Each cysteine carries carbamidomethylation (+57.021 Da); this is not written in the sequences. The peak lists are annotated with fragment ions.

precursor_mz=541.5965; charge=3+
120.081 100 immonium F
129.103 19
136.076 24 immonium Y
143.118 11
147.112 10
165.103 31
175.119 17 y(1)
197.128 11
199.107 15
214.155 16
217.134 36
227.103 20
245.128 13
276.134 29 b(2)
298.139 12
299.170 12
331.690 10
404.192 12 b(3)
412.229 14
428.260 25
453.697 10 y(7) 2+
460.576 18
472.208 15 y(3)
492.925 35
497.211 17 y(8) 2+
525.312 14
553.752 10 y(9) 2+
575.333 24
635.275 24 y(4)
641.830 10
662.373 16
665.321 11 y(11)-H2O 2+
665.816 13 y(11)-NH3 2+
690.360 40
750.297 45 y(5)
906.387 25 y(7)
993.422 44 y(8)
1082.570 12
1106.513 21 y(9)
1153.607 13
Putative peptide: FQQILSGVDYCHR (confidence 99%)
Modified residues: only the fixed ones
Molecular formula: C71H107N21O21S
Explained intensity: 49%
Bonds covered: 9 of 12
Protein match: 5'-AMP-activated protein kinase catalytic subunit alpha-1 (PRKAA1, Q13131)
Position in protein: 131-143
Residues the ladder does not order: F1-Q2, G7-V8, C11-H12

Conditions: Origin (species): Homo sapiens. Conditions of this sample: run type: fraction series; strain: Hep3B; material: cells; health: hepatocellular carcinoma; method: Q Exactive, data-dependent LC-MS/MS; fraction: fraction 11. Fragmentation by HCD.